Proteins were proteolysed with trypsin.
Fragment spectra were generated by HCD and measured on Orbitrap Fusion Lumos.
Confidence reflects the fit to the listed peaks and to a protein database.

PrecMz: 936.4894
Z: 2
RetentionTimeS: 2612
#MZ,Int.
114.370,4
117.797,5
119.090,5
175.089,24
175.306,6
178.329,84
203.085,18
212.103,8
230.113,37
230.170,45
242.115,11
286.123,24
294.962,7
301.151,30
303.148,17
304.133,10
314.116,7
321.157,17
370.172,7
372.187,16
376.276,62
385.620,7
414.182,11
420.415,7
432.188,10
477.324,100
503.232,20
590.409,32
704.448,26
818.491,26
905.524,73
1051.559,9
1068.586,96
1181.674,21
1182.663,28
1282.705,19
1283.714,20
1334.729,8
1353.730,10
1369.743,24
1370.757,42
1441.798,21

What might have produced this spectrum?
MATQASTLYSNNITK[+229.1629], probability 0.99

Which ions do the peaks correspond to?
a2: 175.089
b2: 203.085
int(TQ-H2O): 212.103
int(TQ): 230.113
tag ion: 230.170
b3-H2O: 286.123
int(ATQ): 301.151
b3: 304.133
int(ATQA): 372.187
y1: 376.276
b4-H2O: 414.182
b4: 432.188
y2: 477.324
b5: 503.232
y3: 590.409
y4: 704.448
y5: 818.491
y6: 905.524
y7-NH3: 1051.559
y7: 1068.586
y8: 1181.674
y9: 1282.705
y9 13C: 1283.714
y10: 1369.743

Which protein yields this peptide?
NAD(P) transhydrogenase, mitochondrial (NNT, Q13423), residues 380 to 394.

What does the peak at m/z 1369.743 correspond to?
The ion y10 gives the peak at m/z 1369.743; it corresponds to the last 10 residues (STLYSNNITK), charge 1+.

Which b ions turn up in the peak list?
b2, b3, b4 and b5.

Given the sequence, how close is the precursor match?
The computed m/z is 936.4904; the error is therefore -1.0 ppm.